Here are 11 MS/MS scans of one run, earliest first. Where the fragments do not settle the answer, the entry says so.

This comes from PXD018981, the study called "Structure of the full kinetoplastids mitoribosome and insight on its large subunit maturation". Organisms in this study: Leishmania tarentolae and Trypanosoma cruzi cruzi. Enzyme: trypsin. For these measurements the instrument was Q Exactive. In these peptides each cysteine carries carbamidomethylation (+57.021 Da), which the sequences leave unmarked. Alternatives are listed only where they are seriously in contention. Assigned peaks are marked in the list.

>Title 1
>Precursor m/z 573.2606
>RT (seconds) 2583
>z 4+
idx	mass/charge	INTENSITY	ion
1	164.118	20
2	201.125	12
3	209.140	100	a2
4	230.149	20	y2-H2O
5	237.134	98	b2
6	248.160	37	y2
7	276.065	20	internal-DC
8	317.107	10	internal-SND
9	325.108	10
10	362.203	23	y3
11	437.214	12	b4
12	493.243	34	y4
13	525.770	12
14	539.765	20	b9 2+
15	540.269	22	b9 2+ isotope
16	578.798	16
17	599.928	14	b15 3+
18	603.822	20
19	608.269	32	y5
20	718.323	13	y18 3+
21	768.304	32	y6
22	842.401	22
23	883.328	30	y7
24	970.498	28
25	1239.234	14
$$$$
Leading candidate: HVEALRENEKSNDCDMNTK
ID confidence: 99%
Mods: only the fixed ones
Theoretical neutral mass: 2289.0114 Da
Bond coverage: 10 of 18
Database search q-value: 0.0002
Precursor neutral mass: 2289.013 Da

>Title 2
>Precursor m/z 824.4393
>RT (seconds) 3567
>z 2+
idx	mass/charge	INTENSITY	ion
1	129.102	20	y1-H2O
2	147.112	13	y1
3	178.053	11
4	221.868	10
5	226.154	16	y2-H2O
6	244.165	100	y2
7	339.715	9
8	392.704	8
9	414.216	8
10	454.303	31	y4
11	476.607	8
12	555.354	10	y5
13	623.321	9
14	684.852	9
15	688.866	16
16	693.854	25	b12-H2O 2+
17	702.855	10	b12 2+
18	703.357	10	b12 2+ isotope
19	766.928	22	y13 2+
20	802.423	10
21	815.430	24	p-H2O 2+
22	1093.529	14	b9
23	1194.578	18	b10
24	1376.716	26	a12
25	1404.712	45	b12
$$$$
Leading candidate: DSVRDYQTKTPLPK
ID confidence: 90%
Mods: none
Theoretical neutral mass: 1646.8628 Da
Bond coverage: 5 of 13
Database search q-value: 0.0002
Precursor neutral mass: 1646.864 Da

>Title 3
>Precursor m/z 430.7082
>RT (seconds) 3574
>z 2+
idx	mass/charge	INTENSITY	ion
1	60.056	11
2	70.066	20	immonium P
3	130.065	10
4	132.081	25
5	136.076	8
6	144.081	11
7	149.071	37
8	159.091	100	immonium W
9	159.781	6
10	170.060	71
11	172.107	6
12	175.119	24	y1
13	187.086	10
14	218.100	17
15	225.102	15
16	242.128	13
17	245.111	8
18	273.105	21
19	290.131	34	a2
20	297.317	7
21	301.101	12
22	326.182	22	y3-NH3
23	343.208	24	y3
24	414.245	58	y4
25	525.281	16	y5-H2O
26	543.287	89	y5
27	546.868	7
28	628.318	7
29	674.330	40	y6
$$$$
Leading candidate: WMEAPAR
ID confidence: 99%
Mods: none
Theoretical neutral mass: 859.4011 Da
Bond coverage: 5 of 6
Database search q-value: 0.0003
Precursor neutral mass: 859.402 Da

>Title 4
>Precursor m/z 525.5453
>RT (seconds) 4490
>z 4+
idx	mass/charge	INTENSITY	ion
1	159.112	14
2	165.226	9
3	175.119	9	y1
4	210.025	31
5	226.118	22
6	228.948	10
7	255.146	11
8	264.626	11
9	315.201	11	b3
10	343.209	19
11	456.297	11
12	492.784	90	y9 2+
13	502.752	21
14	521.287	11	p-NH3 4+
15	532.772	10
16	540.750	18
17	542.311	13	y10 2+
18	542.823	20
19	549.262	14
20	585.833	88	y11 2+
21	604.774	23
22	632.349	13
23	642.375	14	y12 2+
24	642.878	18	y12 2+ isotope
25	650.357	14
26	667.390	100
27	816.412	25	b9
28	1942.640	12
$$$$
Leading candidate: SKVVSSGGNISVPVGRETLGR
ID confidence: 90%
Mods: none
Theoretical neutral mass: 2098.1495 Da
Bond coverage: 6 of 20
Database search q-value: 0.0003
Precursor neutral mass: 2098.152 Da

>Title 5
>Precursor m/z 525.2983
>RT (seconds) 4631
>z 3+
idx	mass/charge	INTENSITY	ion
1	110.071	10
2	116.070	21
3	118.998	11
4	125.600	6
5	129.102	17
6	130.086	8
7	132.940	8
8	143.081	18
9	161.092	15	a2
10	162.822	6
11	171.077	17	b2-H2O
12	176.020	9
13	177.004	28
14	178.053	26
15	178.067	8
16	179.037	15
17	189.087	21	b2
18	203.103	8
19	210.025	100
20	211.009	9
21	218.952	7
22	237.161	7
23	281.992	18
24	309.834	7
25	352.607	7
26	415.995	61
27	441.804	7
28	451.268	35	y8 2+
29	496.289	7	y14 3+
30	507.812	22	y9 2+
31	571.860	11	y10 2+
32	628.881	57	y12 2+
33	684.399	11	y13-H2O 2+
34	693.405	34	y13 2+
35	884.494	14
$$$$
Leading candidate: STEGGKIPGRLVFGR
ID confidence: 90%
Mods: none
Theoretical neutral mass: 1572.8736 Da
Bond coverage: 6 of 14
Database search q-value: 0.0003
Precursor neutral mass: 1572.873 Da

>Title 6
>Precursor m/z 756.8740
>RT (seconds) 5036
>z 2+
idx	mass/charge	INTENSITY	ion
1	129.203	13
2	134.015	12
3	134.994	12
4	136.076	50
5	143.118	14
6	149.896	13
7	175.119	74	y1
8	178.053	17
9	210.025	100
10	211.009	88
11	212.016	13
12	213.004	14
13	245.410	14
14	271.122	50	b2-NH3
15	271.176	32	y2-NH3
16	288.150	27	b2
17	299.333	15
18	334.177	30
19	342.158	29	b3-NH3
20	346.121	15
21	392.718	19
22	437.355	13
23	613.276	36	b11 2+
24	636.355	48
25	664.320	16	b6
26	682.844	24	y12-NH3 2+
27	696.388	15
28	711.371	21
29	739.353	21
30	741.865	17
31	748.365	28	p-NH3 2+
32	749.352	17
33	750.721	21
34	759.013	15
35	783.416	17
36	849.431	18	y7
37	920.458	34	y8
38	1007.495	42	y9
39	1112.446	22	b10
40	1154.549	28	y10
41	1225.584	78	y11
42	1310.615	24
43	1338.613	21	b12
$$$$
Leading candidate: MRAFSASCSNLLR
ID confidence: 99%
Mods: only the fixed ones
Theoretical neutral mass: 1511.7337 Da
Bond coverage: 8 of 12
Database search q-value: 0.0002
Precursor neutral mass: 1511.733 Da

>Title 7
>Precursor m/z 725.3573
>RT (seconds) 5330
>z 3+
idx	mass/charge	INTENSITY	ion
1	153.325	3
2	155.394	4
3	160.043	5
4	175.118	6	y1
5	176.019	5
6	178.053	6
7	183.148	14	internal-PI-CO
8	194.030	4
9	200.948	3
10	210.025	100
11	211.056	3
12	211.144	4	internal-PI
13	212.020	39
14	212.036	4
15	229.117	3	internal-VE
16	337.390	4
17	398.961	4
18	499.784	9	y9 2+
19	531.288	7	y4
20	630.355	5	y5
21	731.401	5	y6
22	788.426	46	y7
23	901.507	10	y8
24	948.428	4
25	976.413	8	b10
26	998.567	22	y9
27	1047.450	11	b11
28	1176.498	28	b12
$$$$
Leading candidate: GGGSEMDRSVAEPIGTVEQVR
ID confidence: 90%
Mods: none
Theoretical neutral mass: 2173.0433 Da
Bond coverage: 9 of 20
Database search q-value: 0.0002
Precursor neutral mass: 2173.050 Da

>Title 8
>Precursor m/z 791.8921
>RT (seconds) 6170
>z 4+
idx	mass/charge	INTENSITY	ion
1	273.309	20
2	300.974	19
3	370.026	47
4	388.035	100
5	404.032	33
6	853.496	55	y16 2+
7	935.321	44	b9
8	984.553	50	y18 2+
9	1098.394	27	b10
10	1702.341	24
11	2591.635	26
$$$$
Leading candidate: EGTNSSEDDYVFDPTLSVQKDAAIHVAKK
ID confidence: 60%
Precursor neutral mass: 3163.539 Da

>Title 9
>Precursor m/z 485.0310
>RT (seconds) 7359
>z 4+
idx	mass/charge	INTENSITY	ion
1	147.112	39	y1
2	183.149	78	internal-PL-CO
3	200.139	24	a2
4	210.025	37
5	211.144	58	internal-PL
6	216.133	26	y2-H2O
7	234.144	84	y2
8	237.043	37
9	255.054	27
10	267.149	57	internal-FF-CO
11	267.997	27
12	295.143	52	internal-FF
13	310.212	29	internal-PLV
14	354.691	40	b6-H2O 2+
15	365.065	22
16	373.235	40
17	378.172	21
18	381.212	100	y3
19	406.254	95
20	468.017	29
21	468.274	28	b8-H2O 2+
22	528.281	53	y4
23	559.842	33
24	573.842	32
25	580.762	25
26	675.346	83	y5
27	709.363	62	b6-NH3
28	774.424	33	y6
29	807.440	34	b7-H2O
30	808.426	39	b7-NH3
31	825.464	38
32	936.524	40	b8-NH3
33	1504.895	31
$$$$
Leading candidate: QVVRQDVKPLVFFFSK
ID confidence: 90%
Mods: none
Theoretical neutral mass: 1936.0935 Da
Bond coverage: 6 of 15
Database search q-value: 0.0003
Precursor neutral mass: 1936.095 Da

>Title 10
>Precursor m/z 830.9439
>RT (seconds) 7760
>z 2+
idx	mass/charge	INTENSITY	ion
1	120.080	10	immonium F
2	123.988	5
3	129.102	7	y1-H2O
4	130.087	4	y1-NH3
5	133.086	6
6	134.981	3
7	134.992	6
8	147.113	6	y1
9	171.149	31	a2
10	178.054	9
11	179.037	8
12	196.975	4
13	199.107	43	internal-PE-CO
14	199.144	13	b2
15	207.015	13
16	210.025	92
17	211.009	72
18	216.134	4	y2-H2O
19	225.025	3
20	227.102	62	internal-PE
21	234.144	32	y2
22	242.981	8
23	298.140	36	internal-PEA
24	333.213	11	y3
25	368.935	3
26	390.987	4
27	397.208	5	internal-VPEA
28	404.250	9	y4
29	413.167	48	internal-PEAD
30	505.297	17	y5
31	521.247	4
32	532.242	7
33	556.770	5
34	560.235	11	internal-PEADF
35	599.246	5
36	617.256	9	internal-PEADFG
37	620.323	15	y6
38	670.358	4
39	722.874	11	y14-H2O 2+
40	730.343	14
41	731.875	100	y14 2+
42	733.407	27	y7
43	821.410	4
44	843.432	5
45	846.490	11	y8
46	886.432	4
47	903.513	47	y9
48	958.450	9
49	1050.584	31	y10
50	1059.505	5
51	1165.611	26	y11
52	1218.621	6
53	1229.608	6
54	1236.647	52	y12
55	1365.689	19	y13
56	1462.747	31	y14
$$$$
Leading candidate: VVPEADFGILDTAVSK
ID confidence: 99%
Mods: none
Theoretical neutral mass: 1659.8720 Da
Bond coverage: 14 of 15
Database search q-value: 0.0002
Precursor neutral mass: 1659.873 Da

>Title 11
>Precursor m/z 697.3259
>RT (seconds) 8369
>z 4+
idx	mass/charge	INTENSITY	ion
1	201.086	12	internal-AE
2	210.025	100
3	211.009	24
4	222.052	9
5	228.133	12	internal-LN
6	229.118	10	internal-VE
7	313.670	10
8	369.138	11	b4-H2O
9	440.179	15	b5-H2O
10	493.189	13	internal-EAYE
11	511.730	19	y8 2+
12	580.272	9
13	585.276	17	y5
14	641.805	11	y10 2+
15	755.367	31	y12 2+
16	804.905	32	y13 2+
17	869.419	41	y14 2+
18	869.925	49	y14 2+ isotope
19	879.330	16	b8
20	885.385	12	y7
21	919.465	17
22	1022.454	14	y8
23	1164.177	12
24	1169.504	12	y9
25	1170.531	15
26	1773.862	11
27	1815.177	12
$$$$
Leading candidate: EGAEAYEEAVEVLNLFHNWGESHR
ID confidence: 90%
Mods: none
Theoretical neutral mass: 2785.2732 Da
Bond coverage: 9 of 23
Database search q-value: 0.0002
Precursor neutral mass: 2785.274 Da